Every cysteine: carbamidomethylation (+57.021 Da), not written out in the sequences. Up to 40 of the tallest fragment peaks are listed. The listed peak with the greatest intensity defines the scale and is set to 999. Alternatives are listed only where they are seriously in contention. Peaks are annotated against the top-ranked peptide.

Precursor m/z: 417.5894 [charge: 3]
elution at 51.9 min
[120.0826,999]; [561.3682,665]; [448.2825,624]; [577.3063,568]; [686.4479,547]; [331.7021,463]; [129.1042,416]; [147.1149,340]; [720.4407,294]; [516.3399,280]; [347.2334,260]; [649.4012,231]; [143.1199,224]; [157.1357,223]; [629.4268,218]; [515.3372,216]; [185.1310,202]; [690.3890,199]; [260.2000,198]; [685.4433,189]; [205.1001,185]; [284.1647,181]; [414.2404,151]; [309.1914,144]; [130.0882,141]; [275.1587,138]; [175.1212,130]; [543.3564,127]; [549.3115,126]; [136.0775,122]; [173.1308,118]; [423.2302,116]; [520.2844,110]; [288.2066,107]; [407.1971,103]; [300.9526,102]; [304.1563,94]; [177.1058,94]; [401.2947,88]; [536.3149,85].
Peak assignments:
561.3682	y5
448.2825	y4
577.3063	b5
129.1042	y1-H2O
147.1149	y1
347.2334	y3
143.1199	a2
690.3890	b6
260.2000	y2
414.2404	b4
130.0882	y1-NH3
543.3564	y5-H2O
549.3115	a5
136.0775	immonium Y
520.2844	IKDY internal
407.1971	KDY internal
Likeliest peptide: GIKDYILTSLK
Confidence in the match: 99%
Mods: none | Mass error: +14.5 ppm | Share of listed intensity explained: 45% | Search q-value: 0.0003 | From protein: Ribonuclease Z (rnz, A0A2R8A0D5) | Observed mass: 1249.746 Da | Order not shown by the fragments: G1-D4

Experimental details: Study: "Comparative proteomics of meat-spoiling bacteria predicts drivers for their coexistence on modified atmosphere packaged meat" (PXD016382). Recorded for this sample: material: bacterial cells; medium: meat simulation medium; time: exponential growth phase. The digest was prepared with trypsin. MS/MS on Q Exactive HF-X, fragmentation by HCD.